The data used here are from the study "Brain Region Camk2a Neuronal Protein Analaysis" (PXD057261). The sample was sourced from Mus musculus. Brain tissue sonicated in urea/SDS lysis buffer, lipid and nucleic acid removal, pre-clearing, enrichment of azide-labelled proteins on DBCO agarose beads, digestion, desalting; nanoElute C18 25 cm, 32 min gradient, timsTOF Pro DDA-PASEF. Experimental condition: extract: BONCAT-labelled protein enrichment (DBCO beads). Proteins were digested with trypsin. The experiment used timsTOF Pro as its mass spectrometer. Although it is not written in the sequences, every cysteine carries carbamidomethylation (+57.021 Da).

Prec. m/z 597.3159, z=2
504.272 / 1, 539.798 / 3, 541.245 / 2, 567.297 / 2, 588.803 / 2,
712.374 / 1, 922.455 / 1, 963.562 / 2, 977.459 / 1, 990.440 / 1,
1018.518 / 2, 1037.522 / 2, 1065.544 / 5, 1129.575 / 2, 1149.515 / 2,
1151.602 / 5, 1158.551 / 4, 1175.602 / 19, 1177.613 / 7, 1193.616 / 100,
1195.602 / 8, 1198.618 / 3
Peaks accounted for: 963.562 [y8], 539.798 [y9 2+], 541.245 [b5], 922.455 [b8], 588.803 [prec-NH3 2+], 1193.616 [prec]
Sequence: DDRGPPQRPR - 90%
Formula: C48H80N20O16; Theoretical neutral mass: 1192.6061 Da; Error: +9.3 ppm; Share of listed intensity explained: 63%; Bond coverage: 4 of 9; Protein match: Eukaryotic translation initiation factor 4B (Eif4b, Q8BGD9); Organism: Mus musculus; Observed mass: 1192.617 Da; Residues the ladder does not order: R3-P5, P6-R8, P9-R10